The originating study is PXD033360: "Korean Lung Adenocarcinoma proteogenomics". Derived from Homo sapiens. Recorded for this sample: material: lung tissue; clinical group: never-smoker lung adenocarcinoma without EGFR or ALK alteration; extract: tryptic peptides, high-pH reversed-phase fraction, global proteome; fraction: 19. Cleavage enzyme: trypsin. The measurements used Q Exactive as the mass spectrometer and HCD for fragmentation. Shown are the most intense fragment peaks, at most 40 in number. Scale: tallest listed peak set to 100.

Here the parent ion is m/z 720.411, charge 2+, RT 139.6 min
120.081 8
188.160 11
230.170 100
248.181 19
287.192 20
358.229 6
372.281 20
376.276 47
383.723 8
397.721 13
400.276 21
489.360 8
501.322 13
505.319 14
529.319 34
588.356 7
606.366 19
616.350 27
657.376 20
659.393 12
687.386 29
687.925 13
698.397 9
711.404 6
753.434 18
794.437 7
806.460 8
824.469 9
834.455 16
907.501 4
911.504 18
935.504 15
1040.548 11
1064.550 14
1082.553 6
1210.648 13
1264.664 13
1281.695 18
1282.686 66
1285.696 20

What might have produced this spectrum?
- (+229.16)-GLESAFTEK(+229.16) (confidence 0.99)

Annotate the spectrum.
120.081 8 imm. F
188.160 11 ?
230.170 100 cleaved tag
248.181 19 ?
287.192 20 b(1)
358.229 6 ?
372.281 20 a(2)
376.276 47 y(1)
383.723 8 ?
397.721 13 ?
400.276 21 b(2)
489.360 8 ?
501.322 13 a(3)
505.319 14 y(2)
529.319 34 b(3)
588.356 7 y(3)-H2O
606.366 19 y(3)
616.350 27 b(4)
657.376 20 ?
659.393 12 a(5)
687.386 29 b(5)
687.925 13 ?
698.397 9 ?
711.404 6 parent-H2O^2
753.434 18 y(4)
794.437 7 ?
806.460 8 y(5)-H2O
824.469 9 y(5)
834.455 16 b(6)
907.501 4 ?
911.504 18 y(6)
935.504 15 b(7)
1040.548 11 y(7)
1064.550 14 b(8)
1082.553 6 ?
1210.648 13 ?
1264.664 13 ?
1281.695 18 ?
1282.686 66 ?
1285.696 20 ?

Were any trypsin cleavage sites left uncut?
Zero.

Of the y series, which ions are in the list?
y1, y2, y3, y4, y5, y6 and y7.

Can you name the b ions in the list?
b1, b2, b3, b4, b5, b6, b7 and b8.